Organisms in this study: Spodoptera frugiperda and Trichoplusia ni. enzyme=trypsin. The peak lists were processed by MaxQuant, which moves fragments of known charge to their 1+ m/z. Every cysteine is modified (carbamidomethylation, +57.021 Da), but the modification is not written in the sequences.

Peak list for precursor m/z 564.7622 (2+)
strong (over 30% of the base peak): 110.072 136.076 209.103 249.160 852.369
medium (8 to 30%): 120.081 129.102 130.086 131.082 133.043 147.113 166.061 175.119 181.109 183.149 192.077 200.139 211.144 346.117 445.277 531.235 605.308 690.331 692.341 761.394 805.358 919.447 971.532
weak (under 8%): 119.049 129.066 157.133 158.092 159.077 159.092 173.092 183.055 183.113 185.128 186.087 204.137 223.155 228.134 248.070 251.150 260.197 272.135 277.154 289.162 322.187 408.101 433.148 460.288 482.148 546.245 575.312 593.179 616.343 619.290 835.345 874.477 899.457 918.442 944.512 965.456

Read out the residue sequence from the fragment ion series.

The precursor appears at m/z 564.7622 with charge 2+; its neutral mass is 1127.510 Da.

y series from the C-terminal end, starting value H2O + H+ (19.018):
y1 147.113: +128.095 = K
y2 260.197: +113.084 = L/I
y4 445.277: +185.080 = a gap that may be A + N, or G + Q (this step gives no order)
y5 605.308: +160.031 = C(+57.02)
y6 692.341: +87.033 = S
y7 852.369: +160.028 = C(+57.02)
y8 965.456: +113.087 = L/I
Difference between MH+ and the last y ion: 163.06 = Y

Combined: YLCSC{185.080}LK. These steps give only the mass of each gap. Read L as L or I.

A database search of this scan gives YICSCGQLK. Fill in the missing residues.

GQ accounts for the 185.080 gap (calc. 185.080).
Total: 1127.510 Da calculated, 1127.510 Da from the precursor.

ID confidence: firm, 99%
Explained peaks: 129.10 y1-H2O; 130.09 y1-NH3; 133.04 imm(C(cam)); 136.08 imm(Y); 147.11 y1; 249.16 a2; 260.20 y2; 277.15 b2; 346.12 int CGQ; 408.10 int CSC; 433.15 int SCGQ; 445.28 y4; 605.31 y5; 692.34 y6; 835.35 y7-NH3; 852.37 y7; 965.46 y8